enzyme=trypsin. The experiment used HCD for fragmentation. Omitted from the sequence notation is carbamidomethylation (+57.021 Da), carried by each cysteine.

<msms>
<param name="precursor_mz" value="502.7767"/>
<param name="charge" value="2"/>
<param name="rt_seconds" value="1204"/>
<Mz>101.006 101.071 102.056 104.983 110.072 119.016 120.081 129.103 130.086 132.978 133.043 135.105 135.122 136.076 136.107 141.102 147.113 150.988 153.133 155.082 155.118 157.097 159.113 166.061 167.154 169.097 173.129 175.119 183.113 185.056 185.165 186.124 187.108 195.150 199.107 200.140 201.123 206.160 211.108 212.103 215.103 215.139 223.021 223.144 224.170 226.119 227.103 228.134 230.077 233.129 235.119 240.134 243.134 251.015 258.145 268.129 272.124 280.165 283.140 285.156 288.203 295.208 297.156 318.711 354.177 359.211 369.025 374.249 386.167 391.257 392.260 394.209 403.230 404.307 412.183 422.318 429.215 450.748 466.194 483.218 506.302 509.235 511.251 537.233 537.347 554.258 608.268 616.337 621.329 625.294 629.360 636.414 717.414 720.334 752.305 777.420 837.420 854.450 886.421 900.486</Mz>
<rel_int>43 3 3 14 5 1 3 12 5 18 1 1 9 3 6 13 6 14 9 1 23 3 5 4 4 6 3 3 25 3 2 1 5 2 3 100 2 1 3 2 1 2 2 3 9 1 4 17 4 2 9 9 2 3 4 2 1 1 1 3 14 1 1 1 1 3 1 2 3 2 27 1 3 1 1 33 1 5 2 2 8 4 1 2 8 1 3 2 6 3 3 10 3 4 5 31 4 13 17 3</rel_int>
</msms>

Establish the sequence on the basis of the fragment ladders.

The uncharged mass of the precursor at m/z 502.7767 (2+) is 1003.539 Da.

Stepping through the y ions from the C-terminus, beginning from water plus a proton (19.018):
y1 153.133: +134.115 = K(+6.02)
y2 224.170: +71.037 = A
y3 295.208: +71.038 = A
y4 392.260: +97.052 = P
y5 506.302: +114.042 = N
y6 621.329: +115.027 = D
y(n) 777.420: +156.091 = a gap, perhaps R, or G + V
From the last y ion to the whole peptide (MH+): 227.13 = a gap, perhaps A + R, or L/I + N, or Q + V

b-ion ladder, read starting at the N-terminus, from a single proton (1.007):
b2 228.134: +227.127 = a gap, perhaps A + R, or L/I + N, or Q + V
b3 285.156: +57.022 = G

From b 285.156, y 621.329 and the neutral mass: 99.07 = V

What the steps support is {227.127}GVDNPAAK(+6); they leave the rest open.

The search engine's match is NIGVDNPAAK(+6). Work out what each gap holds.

227.127 Da is NI, whose residues add up to 227.127.
The whole peptide comes to 1003.539 Da, against 1003.539 measured.

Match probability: 0.99
Annotated peaks: 135.122 -> y1-18, 136.107 -> y1-17, 153.133 -> y1, 200.140 -> a2, 206.160 -> y2-18, 211.108 -> b2-17, 224.170 -> y2, 228.134 -> b2, 240.134 -> internal PAA, 268.129 -> b3-17, 272.124 -> internal GVD, 283.140 -> internal NPA, 285.156 -> b3, 295.208 -> y3, 354.177 -> internal NPAA, 374.249 -> y4-18, 386.167 -> internal GVDN, 392.260 -> y4, 506.302 -> y5, 621.329 -> y6, 777.420 -> y8